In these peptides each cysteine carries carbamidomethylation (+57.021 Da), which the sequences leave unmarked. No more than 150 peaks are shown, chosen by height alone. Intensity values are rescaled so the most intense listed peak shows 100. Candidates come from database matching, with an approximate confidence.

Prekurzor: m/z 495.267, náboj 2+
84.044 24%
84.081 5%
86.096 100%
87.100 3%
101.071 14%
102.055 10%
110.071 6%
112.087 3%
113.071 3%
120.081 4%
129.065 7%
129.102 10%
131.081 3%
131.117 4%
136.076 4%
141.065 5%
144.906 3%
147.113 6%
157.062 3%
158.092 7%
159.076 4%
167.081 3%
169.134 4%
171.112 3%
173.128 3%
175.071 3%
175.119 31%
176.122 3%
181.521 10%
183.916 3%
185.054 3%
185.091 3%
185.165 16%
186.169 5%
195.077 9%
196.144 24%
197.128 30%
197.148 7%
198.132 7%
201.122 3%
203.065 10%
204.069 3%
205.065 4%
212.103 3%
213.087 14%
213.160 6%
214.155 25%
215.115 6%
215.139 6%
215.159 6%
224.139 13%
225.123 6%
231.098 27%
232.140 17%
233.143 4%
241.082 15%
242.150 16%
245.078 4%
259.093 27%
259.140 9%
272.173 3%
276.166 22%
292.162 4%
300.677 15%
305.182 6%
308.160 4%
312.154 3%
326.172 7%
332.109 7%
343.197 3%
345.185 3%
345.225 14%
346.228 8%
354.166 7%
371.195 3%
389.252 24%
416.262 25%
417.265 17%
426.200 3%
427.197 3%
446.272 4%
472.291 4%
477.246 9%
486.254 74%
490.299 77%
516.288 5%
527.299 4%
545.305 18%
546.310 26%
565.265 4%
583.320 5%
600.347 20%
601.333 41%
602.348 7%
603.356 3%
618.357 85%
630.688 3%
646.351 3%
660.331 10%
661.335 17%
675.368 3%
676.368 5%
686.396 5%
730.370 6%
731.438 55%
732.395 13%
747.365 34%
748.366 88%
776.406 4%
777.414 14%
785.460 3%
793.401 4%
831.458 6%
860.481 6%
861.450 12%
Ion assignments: 86.096 [immonium L/I] | 618.357 [y5] | 490.299 [y4] | 731.438 [y6] | 601.333 [y5-17] | 175.119 [y1] | 197.128 [int TL-18] | 259.093 [b2] | 231.098 [a2] | 84.044 [immonium E-18] | 389.252 [y3] | 276.166 [y2] | 600.347 [y5-18] | 241.082 [b2-18] | 300.677 [y5-18^2+] | 101.071 [immonium Q] | 102.055 [a1] | 259.140 [y2-17] | 198.132 [int TL-18 M+1] | 158.092 [y1-17] | 354.166 [b3-18] | 860.481 [y7] | 215.139 [int TL] | 472.291 [y4-18] | 343.197 [int IQT] | 87.100 [immonium L/I M+1] | 112.087 [immonium R-17] | 176.122 [y1 M+1] | 371.195 [int EIQ]
Best hit: EEIQTLTR
Match confidence: confident, 99%
Calculated monoisotopic mass: 988.5189 Da | Source protein: Uncharacterized protein (TGME49_265840, S8G7H9) | Location: 813-820 | Neutral mass: 988.519 Da
Apparently also in the isolation window: QLSDEALGR (2+), giving 232.140 [y2] | 242.150 [b2] | 345.225 [y3] | 416.262 [y4] | 545.305 [y5] | 660.331 [y6] | 747.365 [y7]

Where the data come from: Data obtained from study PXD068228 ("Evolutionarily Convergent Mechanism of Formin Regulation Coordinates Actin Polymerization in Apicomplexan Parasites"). Derived from Toxoplasma gondii ME49. Enzyme used for proteolysis: trypsin. The instrument was Orbitrap Eclipse.